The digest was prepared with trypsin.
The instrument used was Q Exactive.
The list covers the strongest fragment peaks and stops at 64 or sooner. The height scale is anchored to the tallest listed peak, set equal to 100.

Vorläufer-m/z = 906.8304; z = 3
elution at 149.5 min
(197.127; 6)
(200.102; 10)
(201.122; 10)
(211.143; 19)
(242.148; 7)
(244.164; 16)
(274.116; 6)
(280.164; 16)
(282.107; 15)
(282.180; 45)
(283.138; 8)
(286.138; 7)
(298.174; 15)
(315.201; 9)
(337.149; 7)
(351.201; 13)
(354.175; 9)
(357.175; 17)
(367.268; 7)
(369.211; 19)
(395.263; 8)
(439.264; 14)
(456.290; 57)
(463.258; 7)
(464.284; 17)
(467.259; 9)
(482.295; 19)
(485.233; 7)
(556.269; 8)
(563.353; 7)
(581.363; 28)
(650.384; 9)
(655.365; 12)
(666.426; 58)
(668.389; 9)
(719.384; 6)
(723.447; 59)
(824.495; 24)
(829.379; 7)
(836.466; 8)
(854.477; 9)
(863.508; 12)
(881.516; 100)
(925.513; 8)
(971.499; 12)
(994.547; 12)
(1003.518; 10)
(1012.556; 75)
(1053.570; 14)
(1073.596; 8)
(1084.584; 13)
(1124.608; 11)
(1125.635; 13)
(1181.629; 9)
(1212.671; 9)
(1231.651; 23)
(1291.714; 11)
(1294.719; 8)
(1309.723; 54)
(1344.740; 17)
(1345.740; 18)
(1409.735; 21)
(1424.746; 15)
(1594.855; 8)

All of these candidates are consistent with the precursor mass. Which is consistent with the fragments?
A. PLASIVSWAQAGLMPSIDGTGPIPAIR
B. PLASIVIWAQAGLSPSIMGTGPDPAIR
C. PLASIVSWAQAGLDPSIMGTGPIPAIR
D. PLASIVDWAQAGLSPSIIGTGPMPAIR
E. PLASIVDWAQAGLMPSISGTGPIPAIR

(C)
Match counts for b and y ions: 19 for A, 6 for B, 25 for C, 12 for D and 10 for E.

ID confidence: 99%
Fragment matches: 456.290 -> y4, 666.426 -> y6, 723.447 -> y7, 824.495 -> y8, 881.516 -> y9, 1012.556 -> y10, 1125.635 -> y11, 1212.671 -> y12, 1309.723 -> y13, 655.365 -> y13^2, 1424.746 -> y14, 1594.855 -> y16, 211.143 -> b2, 282.180 -> b3, 369.211 -> b4, 482.295 -> b5, 581.363 -> b6, 668.389 -> b7, 854.477 -> b8, 925.513 -> b9, 1053.570 -> b10, 1124.608 -> b11, 1181.629 -> b12, 1294.719 -> b13, 1409.735 -> b14, 439.264 -> y4-17, 863.508 -> y9-18, 994.547 -> y10-18, 1291.714 -> y13-18, 351.201 -> b4-18, 464.284 -> b5-18, 563.353 -> b6-18, 650.384 -> b7-18, 836.466 -> b8-18, 200.102 -> internal AQ, 201.122 -> internal SI, 242.148 -> internal AGL, 274.116 -> internal SW, 280.164 -> internal PSI-18, 286.138 -> internal GLD, 298.174 -> internal PSI, 357.175 -> internal AGLD, 395.263 -> internal IPAI